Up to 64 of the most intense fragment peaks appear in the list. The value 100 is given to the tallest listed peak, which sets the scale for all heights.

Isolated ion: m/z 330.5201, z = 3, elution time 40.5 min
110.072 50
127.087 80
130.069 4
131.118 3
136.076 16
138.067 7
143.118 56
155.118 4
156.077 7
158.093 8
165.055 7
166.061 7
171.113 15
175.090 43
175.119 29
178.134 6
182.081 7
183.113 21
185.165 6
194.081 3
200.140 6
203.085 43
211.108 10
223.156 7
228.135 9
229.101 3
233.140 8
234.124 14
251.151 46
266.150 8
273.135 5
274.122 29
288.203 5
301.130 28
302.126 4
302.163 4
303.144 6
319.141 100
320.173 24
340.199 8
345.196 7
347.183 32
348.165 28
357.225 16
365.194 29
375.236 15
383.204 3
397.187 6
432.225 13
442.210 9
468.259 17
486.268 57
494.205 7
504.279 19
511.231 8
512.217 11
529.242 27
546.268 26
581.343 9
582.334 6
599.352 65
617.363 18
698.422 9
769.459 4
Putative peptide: AMAVLESLR, 0.99
Elemental formula: C42H76N12O13S
Monoisotopic mass: 988.5376 Da
Precursor error: +0.9 ppm
Share of listed intensity explained: 30%
Cleavages seen: 7 of 8
Taxon: Homo sapiens
Neutral mass: 988.538 Da
Order not shown by the fragments: A1-M2
Fragment ions:
110.072 50 unknown
127.087 80 unknown
130.069 4 unknown
131.118 3 unknown
136.076 16 unknown
138.067 7 unknown
143.118 56 unknown
155.118 4 unknown
156.077 7 unknown
158.093 8 y1-NH3
165.055 7 unknown
166.061 7 unknown
171.113 15 unknown
175.090 43 a2
175.119 29 y1
178.134 6 unknown
182.081 7 unknown
183.113 21 unknown
185.165 6 unknown
194.081 3 unknown
200.140 6 unknown
203.085 43 b2
211.108 10 unknown
223.156 7 unknown
228.135 9 unknown
229.101 3 unknown
233.140 8 unknown
234.124 14 unknown
251.151 46 unknown
266.150 8 unknown
273.135 5 unknown
274.122 29 b3
288.203 5 y2
301.130 28 unknown
302.126 4 unknown
302.163 4 unknown
303.144 6 unknown
319.141 100 unknown
320.173 24 unknown
340.199 8 unknown
345.196 7 unknown
347.183 32 unknown
348.165 28 unknown
357.225 16 y3-H2O
365.194 29 unknown
375.236 15 y3
383.204 3 unknown
397.187 6 unknown
432.225 13 unknown
442.210 9 unknown
468.259 17 unknown
486.268 57 y4-H2O
494.205 7 unknown
504.279 19 y4
511.231 8 unknown
512.217 11 unknown
529.242 27 unknown
546.268 26 unknown
581.343 9 unknown
582.334 6 unknown
599.352 65 y5-H2O
617.363 18 y5
698.422 9 y6-H2O
769.459 4 y7-H2O

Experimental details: Organism(s): Homo sapiens. Proteins were cut into peptides with trypsin. Which fragmentation method? HCD.